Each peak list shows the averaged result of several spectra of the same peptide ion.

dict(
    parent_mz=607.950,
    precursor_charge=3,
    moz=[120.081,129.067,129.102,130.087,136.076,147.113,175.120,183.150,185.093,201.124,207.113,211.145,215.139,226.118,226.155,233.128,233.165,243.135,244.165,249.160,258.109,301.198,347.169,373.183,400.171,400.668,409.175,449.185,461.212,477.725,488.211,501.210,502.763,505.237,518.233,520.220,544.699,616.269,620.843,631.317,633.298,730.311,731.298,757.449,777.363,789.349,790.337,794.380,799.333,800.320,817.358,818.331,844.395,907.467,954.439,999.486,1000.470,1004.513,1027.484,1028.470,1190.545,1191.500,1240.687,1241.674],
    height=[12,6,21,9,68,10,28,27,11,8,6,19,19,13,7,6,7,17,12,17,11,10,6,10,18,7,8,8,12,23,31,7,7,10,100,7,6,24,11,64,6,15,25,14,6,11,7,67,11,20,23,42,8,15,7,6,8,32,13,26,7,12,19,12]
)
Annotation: 175.120 = y1 +R | 347.169 = y3 +GD | 461.212 = y4 +N | 518.233 = y5 +G | 631.317 = y6 +I | 794.380 = y7 +Y | 907.467 = y8 +L | 1004.513 = y9 +P | 502.763 = y9++ | 373.183 = b3 +RTD | 488.211 = b4 +D | 616.269 = b5 +Q | 731.298 = b6 +N[+0.9840] | 818.331 = b7 +S | 1028.470 = b9 +PL | 501.210 = y5-NH3 | 777.363 = y7-NH3 | 800.320 = b7-H2O | 400.668 = b7-H2O++ | 449.185 = b8-H2O++ | 790.337 = a7 | 1000.470 = a9 | 183.150 = PL-CO internal | 185.093 = SP internal | 211.145 = PL internal | 136.076 = imm. Y
Peptide call: RTDDQN[+0.9840]SPLYIGNGDR, probability 0.99
Modified residues: deamidation on N6
Molecular formula: C74H116N24O30
Calculated monoisotopic mass: 1820.8289 Da
Cleavages seen: 12 of 15
Stretches of unproven order: R1-D3, G14-D15

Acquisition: The sample under study is from Escherichia coli. Fragmentation by HCD.